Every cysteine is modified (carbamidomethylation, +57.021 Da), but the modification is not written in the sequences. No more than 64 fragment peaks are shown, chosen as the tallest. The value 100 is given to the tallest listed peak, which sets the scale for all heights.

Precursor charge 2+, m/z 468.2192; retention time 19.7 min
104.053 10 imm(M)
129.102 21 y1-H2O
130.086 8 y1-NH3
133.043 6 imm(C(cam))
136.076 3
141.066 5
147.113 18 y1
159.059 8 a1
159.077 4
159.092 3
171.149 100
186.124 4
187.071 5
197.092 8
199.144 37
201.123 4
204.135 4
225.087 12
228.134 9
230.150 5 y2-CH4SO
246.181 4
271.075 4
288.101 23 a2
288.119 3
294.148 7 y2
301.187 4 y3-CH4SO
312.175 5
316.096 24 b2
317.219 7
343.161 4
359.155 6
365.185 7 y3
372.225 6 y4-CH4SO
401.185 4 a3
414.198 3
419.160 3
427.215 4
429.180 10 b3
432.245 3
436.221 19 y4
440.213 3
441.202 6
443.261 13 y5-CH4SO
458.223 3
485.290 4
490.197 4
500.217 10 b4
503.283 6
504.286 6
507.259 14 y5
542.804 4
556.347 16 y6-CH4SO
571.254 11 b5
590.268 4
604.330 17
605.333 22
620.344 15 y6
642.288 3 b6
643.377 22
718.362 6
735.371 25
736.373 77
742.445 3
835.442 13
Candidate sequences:
  (+26.02)-CELAAAM(+15.99)K [good, 90%]
Calculated mass: 934.4252 Da
Intensity explained: 36%
Backbone bonds with an ion: 6 of 7
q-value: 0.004
Protein match: Lysozyme C (LYZ, P00698)
Species: Gallus gallus
Observed mass: 934.424 Da

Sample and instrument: The proteins were cleaved with trypsin. Instrument: Orbitrap Exploris 480, HCD.